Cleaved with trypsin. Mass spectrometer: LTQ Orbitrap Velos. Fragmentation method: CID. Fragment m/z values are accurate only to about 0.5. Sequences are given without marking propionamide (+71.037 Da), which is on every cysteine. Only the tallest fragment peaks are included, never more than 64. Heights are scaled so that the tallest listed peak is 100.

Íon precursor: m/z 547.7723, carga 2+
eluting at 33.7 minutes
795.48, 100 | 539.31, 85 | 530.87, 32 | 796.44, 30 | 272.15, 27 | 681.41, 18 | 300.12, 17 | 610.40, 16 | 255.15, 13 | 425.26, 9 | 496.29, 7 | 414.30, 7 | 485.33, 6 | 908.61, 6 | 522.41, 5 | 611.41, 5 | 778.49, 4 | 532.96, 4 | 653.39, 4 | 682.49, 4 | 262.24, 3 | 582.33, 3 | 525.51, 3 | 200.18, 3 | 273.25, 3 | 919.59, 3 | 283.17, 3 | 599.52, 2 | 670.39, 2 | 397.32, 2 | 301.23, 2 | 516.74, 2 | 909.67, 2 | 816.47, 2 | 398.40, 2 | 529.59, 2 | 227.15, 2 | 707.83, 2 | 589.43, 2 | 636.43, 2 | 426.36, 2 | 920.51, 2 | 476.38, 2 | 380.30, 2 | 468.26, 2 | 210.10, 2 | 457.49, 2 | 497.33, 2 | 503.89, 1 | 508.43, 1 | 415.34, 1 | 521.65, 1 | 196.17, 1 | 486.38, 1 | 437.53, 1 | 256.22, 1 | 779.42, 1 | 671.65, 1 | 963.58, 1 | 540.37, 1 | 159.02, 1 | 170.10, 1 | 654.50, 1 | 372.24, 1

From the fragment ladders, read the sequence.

Precursor record: m/z 547.7723 | charge 2+ | neutral mass 1093.530 Da.

For the y series, read from the C-terminus and start from water plus a proton (19.018):
y2 262.24: +243.22 = a gap, perhaps D + K/Q, or E + N, or G + W, or R + S
y3 425.26: +163.02 = Y
y4 496.29: +71.03 = A
y5 610.40: +114.11 = N
y6 681.41: +71.01 = A
y7 795.48: +114.07 = N
y8 908.61: +113.13 = L/I
From: last y ion; to: whole peptide (MH+); difference: 185.93 = W

From the N-terminus, the b series, with one proton (1.007) as its origin:
b2 300.12: +299.11 = a gap, perhaps L/I + W
b3 414.30: +114.18 = N
b4 485.33: +71.03 = A
b5 599.52: +114.19 = N
b6 670.39: +70.87 = A
MH+ minus water minus the last b ion: 406.14 = a gap, left open

Putting the steps together: WLNANAY[gap 243.22]. This is not a full sequence. L is written for L/I.

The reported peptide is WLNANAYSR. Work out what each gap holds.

243.22 = SR (calculated 243.133)
Calculated mass 1093.530 Da; observed 1093.530 Da.

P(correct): 99%
What each peak is: 262.24: y2, 272.15: a2, 300.12: b2, 397.32: b3-NH3, 414.30: b3, 415.34: b3 isotope, 425.26: y3, 426.36: y3 isotope, 485.33: b4, 486.38: b4 isotope, 496.29: y4, 497.33: y4 isotope, 582.33: b5-NH3, 599.52: b5, 610.40: y5, 611.41: y5 isotope, 653.39: b6-NH3, 654.50: b6-NH3 isotope, 670.39: b6, 681.41: y6, 682.49: y6 isotope, 778.49: y7-NH3, 779.42: y7-NH3 isotope, 795.48: y7, 796.44: y7 isotope, 816.47: b7-NH3, 908.61: y8, 909.67: y8 isotope